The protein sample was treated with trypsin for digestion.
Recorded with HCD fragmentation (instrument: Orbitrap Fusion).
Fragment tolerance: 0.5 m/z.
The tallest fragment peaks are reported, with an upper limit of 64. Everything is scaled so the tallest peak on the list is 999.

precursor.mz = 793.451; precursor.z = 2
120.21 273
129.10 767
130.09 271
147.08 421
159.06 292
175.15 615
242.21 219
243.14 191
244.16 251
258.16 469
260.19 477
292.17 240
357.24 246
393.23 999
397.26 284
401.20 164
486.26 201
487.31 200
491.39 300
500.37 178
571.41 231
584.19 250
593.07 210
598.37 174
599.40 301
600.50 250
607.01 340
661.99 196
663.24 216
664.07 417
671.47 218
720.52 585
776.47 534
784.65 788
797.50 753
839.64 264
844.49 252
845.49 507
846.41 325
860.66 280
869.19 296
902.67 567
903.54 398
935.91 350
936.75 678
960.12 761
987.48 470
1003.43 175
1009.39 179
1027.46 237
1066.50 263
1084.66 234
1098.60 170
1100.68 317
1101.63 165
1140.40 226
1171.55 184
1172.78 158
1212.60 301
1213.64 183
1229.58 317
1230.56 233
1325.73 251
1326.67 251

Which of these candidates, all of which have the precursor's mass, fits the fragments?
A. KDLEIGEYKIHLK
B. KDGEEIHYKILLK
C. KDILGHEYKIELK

Option: A; peptide: KDLEIGEYKIHLK. Matching b and y ions: 16 for A, 12 for B and 12 for C.

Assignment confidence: confident
Fragment annotation: 129.10 is y1-H2O+; 147.08 is y1+; 242.21 is y2-H2O+; 244.16 is b2+; 260.19 is y2+; 357.24 is b3+; 393.23 is b7++; 397.26 is y3+; 401.20 is y6++; 486.26 is b4+; 571.41 is a5+; 599.40 is b5+; 664.07 is b11++; 720.52 is b12++ or y12-H2O++; 784.65 is prec-H2O++; 987.48 is y8+; 1100.68 is y9+; 1101.63 is y9+ iso1; 1171.55 is b10-H2O+; 1229.58 is y10+; 1230.56 is y10+ iso1; 1325.73 is y11-NH3+